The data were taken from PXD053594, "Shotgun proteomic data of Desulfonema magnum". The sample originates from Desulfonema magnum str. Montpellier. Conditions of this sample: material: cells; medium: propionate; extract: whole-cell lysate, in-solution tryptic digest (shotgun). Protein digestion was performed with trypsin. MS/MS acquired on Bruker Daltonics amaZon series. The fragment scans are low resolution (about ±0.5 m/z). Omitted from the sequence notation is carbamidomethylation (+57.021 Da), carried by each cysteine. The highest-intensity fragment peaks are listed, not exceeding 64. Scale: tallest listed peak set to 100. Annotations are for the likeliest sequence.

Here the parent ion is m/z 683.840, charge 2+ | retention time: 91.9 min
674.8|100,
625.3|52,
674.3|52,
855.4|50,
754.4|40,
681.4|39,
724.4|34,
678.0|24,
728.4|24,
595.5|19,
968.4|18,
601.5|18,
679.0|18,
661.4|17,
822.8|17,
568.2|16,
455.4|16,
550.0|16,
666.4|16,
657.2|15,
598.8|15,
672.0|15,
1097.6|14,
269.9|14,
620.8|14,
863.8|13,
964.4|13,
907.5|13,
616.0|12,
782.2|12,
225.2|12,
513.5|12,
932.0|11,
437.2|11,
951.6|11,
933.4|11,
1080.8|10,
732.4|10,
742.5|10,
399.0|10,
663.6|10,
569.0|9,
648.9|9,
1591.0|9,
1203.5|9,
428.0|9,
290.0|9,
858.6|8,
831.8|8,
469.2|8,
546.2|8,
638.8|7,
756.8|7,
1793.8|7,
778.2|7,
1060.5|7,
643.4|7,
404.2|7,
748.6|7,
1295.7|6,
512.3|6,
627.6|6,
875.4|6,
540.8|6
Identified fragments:
- precursor-H2O^2, 674.8
- y5, 625.3
- y7, 855.4
- y6, 754.4
- b7-H2O, 724.4
- b6-H2O, 595.5
- y8, 968.4
- y4, 568.2
- y10^2, 598.8
- y9, 1097.6
- y3-NH3, 437.2
- b7, 742.5
- b4, 399.0
- b11-NH3, 1203.5
- y2-NH3, 290.0
- b10, 1060.5
- b5, 512.3
- y11^2, 627.6
Proposed peptide: LGVELTEGNFCK - 0.99
Mods: only the fixed ones
Intensity explained: 42%
From protein: 4Fe-4S dicluster domain-containing protein (dnm_090980, A0A975BWC6)
Residues: 774-785
Species: Desulfonema magnum
Precursor neutral mass: 1365.665 Da